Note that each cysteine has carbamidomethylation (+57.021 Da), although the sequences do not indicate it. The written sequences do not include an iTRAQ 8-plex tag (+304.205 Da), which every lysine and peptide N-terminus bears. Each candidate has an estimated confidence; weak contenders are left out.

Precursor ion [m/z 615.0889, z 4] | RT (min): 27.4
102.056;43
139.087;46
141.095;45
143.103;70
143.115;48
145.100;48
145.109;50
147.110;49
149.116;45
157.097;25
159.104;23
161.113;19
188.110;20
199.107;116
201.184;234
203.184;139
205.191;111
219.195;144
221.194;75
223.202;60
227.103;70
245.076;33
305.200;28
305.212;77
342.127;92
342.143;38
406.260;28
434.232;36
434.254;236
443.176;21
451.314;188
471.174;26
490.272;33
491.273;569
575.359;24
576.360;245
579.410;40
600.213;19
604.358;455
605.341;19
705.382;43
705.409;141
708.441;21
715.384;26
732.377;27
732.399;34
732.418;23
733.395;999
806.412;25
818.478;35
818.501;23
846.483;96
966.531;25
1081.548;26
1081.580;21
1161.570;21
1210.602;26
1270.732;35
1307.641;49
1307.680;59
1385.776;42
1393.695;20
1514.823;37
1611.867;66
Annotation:
451.314,y1 +K
1270.732,y5
1385.776,y6 +D
1514.823,y7 +E
1611.867,y8 +P
434.254,b1 +E
491.273,b2 +G
604.358,b3 +L
733.395,b4 +E
846.483,b5 +L
715.384,b4-H2O
406.260,a1
576.360,a3
705.409,a4
199.107,internal PE-CO
227.103,internal PE
245.076,internal ED
342.127,internal PED
471.174,internal PEDE
600.213,internal PEDEE
102.056,Imm-E
305.212,tag ion
Putative IDs:
1) EGLELPEDEEEKK [99%]
Mods: only the fixed ones
Elemental formula: C86[13C]21H177N24[15N]3O37
Calculated mass: 2456.3414 Da
Error: -6.1 ppm
Explained intensity: 65%
Cleavages seen: 9 of 12
Precursor neutral mass: 2456.326 Da
Stretches of unproven order: E9-K12

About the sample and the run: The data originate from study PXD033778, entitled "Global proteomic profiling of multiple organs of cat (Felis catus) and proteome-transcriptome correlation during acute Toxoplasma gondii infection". Sample organism: Felis catus. The sample: time: 7 days post-infection. The protein sample was treated with trypsin for digestion. Instrument of acquisition: TripleTOF 5600.